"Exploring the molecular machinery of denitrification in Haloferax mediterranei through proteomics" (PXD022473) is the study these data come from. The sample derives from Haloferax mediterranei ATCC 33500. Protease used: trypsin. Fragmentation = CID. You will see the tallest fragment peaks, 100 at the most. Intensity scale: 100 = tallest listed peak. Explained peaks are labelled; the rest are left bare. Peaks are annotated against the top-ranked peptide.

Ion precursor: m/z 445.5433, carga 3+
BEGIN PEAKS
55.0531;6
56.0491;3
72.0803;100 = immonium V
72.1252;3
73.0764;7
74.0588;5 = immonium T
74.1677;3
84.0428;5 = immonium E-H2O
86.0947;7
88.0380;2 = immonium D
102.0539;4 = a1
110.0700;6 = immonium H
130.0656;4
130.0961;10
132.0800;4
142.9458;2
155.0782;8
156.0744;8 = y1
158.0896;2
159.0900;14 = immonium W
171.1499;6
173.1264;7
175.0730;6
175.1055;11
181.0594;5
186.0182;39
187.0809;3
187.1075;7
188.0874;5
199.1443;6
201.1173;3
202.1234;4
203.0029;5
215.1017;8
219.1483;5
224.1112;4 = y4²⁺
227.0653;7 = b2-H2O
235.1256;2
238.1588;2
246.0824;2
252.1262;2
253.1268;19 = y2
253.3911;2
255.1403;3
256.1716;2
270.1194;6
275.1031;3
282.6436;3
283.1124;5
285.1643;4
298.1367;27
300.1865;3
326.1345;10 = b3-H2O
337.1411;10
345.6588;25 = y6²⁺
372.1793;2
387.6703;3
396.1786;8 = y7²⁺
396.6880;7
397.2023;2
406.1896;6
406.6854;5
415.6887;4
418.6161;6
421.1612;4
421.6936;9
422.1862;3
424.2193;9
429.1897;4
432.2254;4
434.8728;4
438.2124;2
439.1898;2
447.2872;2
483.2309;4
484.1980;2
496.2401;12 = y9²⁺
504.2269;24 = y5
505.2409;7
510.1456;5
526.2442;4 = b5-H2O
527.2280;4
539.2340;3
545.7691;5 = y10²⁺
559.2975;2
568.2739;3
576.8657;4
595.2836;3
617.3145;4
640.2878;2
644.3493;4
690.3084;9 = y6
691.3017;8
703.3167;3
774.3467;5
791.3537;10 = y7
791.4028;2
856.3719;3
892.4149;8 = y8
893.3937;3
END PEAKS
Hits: {"EDVVTTWGGHPH": 0.99}
Calculated monoisotopic mass: 1333.6051 Da
Explained intensity: 41%
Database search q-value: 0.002
Specificity: one end was not made by the enzyme
Order taken from the database: E1-D2, G9-H10